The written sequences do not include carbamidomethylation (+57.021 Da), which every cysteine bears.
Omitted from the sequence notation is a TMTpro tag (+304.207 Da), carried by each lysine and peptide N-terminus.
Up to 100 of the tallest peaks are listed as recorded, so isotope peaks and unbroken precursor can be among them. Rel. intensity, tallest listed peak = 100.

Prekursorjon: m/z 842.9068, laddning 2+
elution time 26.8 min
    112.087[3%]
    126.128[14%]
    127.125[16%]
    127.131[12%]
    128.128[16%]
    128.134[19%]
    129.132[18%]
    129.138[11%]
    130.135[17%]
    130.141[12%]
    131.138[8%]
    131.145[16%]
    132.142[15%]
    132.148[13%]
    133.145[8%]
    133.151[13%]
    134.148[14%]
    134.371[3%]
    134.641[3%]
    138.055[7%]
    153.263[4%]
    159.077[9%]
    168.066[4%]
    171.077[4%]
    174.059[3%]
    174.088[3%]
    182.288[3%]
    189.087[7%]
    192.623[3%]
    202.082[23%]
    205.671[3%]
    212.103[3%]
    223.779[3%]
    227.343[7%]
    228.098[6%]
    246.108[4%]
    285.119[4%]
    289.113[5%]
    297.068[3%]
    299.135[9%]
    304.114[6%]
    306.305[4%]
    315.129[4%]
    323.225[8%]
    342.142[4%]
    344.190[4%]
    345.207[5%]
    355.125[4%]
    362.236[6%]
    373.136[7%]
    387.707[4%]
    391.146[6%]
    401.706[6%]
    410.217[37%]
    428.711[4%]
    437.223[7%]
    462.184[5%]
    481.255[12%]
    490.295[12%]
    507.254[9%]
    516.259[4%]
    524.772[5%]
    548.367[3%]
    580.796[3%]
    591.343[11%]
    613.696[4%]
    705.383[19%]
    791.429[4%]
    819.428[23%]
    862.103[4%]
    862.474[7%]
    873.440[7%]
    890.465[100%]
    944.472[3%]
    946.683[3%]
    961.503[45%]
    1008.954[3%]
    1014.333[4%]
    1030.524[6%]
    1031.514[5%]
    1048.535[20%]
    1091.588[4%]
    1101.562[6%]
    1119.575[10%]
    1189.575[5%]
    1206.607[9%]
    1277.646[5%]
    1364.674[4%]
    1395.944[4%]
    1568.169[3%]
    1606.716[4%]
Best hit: GQTNNAASASASNST
Certainty: 99%
Could also be: none found
Modified residues: only the fixed ones
Calculated mass: 1683.7985 Da
Cleavages seen: 12 of 14
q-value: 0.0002
From protein: Glycogen synthase kinase-3 beta (Gsk3b, P18266)
Organism: Rattus norvegicus
Residues the ladder does not order: N13-T15
Fragment assignments:
b1 +G: 362.236
b2 +Q: 490.295
b3 +T: 591.343
b4 +N: 705.383
b5 +N: 819.428
b6 +A: 890.465
b7 +A: 961.503
b8 +S: 1048.535
b9 +A: 1119.575
b10 +S: 1206.607
b11 +A: 1277.646
b12 +S: 1364.674
y2-H2O: 189.087
y3-NH3: 304.114
y4-NH3: 391.146
y5-NH3: 462.184
b6-NH3: 873.440
b7-NH3: 944.472
b8-H2O: 1030.524
b8-NH3: 1031.514
b9-H2O: 1101.562
b10-NH3: 1189.575
a5: 791.429
a6: 862.474
internal-AS: 159.077
internal-SN-CO: 174.088
internal-SN: 202.082
internal-SAS-H2O: 228.098
internal-SAS: 246.108
internal-SNS: 289.113
reporter ion: 126.128
reporter ion: 127.125
reporter ion: 127.131
reporter ion: 128.128
reporter ion: 128.134
reporter ion: 129.132
reporter ion: 129.138
reporter ion: 130.135
reporter ion: 130.141
reporter ion: 131.138
reporter ion: 131.145
reporter ion: 132.142
reporter ion: 132.148
reporter ion: 133.145
reporter ion: 133.151
reporter ion: 134.148

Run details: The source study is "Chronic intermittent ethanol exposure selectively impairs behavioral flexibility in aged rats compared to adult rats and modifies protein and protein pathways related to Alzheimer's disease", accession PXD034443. Species: Rattus norvegicus. The sample: material: hippocampus; time: young adult (8 weeks old at start); tmt mix: ethanol gavage and water gavage rats; fraction: 12. Proteolysis: trypsin. The instrument used was Q Exactive HF.